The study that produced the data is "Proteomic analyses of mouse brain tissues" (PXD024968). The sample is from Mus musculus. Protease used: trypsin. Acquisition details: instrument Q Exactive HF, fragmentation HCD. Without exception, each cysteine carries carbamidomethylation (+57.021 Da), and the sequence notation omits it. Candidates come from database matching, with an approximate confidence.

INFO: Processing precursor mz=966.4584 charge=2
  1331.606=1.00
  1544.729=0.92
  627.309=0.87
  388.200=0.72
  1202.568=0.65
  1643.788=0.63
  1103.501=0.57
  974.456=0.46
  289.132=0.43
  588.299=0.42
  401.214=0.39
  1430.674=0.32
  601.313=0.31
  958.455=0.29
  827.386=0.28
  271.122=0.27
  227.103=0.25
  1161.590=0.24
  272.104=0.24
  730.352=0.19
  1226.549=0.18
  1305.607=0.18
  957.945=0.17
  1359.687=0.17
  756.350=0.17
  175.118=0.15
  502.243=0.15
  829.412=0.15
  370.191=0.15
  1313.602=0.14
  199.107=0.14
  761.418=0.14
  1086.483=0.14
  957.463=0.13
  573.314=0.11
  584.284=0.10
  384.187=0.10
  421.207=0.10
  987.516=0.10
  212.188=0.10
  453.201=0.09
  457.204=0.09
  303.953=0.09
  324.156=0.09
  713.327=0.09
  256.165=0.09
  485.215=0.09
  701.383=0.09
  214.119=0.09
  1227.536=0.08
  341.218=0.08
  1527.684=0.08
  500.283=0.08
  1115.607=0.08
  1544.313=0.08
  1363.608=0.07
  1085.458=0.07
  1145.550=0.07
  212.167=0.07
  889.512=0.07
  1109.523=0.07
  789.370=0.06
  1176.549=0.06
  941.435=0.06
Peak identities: 175.118 (y_1 +R), 401.214 (y_3 +PE), 627.309 (y_5 +PE), 756.350 (y_6 +E), 827.386 (y_7 +A), 974.456 (y_8 +F), 1103.501 (y_9 +E), 1202.568 (y_10 +V), 1331.606 (y_11 +E), 1430.674 (y_12 +V), 1544.729 (y_13 +N), 1643.788 (y_14 +V), 289.132 (b_2 +CK), 388.200 (b_3 +V), 502.243 (b_4 +N), 601.313 (b_5 +V), 730.352 (b_6 +E), 829.412 (b_7 +V), 958.455 (b_8 +E), 1305.607 (b_11 +FAE), 384.187 (y_3-NH3), 1086.483 (y_9-NH3), 1313.602 (y_11-H2O), 1527.684 (y_13-NH3), 271.122 (b_2-H2O), 272.104 (b_2-NH3), 370.191 (b_3-H2O), 485.215 (b_4-NH3), 584.284 (b_5-NH3), 713.327 (b_6-NH3), 941.435 (b_8-NH3), 573.314 (a_5), 957.463 (precursor-H2O²⁺), 957.945 (precursor-NH3²⁺), 199.107 (internal-EP-CO), 214.119 (internal-VN), 227.103 (internal-EP), 324.156 (internal-PEP)
Proposed sequence: CKVNVEVEFAEPEPER
Certainty: 99%
Modified residues: only the fixed ones; Formula: C83H130N22O29S; Calculated monoisotopic mass: 1930.9095 Da; Precursor error: -3.7 ppm; Matched intensity: 80%; Backbone bonds with an ion: 12 of 15; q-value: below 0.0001; Protein match: Titin (Ttn, A2ASS6); Residues: 1649-1664; Organism: Mus musculus; Order not fixed by the main ion series: C1-K2, P12-E13, P14-E15